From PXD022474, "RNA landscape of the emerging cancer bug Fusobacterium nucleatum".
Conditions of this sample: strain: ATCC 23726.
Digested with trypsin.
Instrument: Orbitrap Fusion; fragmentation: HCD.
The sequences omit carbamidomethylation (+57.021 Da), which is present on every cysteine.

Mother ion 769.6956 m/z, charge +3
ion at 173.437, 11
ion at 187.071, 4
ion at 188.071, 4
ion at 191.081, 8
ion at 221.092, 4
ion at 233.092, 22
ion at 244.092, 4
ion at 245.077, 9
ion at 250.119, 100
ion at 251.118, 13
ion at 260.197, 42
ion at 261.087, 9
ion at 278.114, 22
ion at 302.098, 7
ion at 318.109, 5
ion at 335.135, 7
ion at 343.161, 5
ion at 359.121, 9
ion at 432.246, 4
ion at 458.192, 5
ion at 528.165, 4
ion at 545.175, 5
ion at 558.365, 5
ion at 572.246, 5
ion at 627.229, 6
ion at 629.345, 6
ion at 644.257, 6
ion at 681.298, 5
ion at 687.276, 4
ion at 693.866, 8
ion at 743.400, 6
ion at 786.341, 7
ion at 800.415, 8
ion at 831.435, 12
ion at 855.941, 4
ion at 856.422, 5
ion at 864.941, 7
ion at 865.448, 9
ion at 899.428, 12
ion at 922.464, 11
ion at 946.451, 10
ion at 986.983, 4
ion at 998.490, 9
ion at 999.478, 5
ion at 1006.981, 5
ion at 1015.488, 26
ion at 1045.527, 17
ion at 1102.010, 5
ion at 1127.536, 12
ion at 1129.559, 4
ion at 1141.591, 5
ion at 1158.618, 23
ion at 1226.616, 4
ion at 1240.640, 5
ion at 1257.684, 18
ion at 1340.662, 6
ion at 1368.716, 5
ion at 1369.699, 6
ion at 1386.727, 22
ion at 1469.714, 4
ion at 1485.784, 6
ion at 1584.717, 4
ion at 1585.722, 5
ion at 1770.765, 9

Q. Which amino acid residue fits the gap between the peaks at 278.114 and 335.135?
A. The observed gap, 57.021, agrees with the residue mass of glycine (G), 57.021.

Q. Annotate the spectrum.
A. y2 = 260.197, y4 = 432.246, y7 = 831.435, y8 = 946.451, y9 = 1045.527, y10 = 1158.618, y11 = 1257.684, y11++ = 629.345, y12 = 1386.727, y12++ = 693.866, y13 = 1485.784, y13++ = 743.400, y14++ = 800.415, y15++ = 864.941, y16++ = 922.464, y17++ = 986.983, y18++ = 1015.488, b2 = 278.114, b3 = 335.135, y10-NH3 = 1141.591, y12-H2O = 1368.716, y12-NH3 = 1369.699, y15-H2O++ = 855.941, y15-NH3++ = 856.422, y18-NH3++ = 1006.981, b2-NH3 = 261.087, b3-NH3 = 318.109, a2 = 250.119, GE internal = 187.071, YG internal = 221.092, EN internal = 244.092, ED internal = 245.077, GED internal = 302.098, ENV internal = 343.161, DEN internal = 359.121, DENV internal = 458.192, y15++ isotope = 865.448

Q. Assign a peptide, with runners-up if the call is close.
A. NYGEDENVEVIVDRENGDIK
Confidence in the match: 0.99
Other possibilities: none

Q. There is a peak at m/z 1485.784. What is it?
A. The peak at m/z 1485.784 is the ion y13, which here means the last 13 residues (VEVIVDRENGDIK), charge 1+.

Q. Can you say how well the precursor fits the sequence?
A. -0.6 ppm, based on a calculated m/z of 769.6960.